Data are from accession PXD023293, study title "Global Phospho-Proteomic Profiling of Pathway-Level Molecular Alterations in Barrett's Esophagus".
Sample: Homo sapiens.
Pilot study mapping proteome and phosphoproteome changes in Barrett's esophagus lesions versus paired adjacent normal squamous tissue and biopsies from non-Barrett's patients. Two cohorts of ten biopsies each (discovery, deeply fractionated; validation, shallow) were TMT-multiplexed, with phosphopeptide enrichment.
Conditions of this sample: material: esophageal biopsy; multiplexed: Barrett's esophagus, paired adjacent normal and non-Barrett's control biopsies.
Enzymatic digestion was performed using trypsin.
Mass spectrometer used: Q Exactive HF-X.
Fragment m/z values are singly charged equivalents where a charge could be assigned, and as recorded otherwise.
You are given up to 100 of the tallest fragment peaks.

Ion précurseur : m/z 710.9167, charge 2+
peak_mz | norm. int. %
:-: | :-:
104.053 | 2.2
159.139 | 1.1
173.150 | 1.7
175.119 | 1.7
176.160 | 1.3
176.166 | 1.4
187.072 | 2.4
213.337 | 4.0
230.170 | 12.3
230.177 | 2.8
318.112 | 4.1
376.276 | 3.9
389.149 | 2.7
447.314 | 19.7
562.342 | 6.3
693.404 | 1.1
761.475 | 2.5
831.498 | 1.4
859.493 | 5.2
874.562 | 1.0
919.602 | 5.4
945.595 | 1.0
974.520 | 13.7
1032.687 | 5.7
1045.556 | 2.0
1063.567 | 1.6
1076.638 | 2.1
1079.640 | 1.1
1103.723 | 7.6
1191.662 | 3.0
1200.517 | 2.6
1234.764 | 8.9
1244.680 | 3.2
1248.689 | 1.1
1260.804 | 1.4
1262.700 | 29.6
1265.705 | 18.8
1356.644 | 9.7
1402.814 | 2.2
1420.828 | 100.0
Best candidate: GEMALK[TMT6plex]DAK[TMT6plex]
Conf.: almost certain, 99%
Elemental formula: C56[13C]8H111N13[15N]2O18S | Monoisotopic mass: 1419.8161 Da | Precursor mass error: +1.9 ppm | Matched intensity: 68% | Cleavages seen: 7 of 8 | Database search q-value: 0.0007
Peak labels: [(1420.828, "prec"), (447.314, "y2"), (974.520, "b7"), (230.170, "tag ion"), (1234.764, "y7"), (1103.723, "y6"), (562.342, "y3"), (1032.687, "y5"), (919.602, "y4"), (859.493, "b6"), (318.112, "b3"), (376.276, "y1"), (389.149, "b4"), (187.072, "b2"), (104.053, "imm. M"), (1045.556, "b8"), (831.498, "a6")]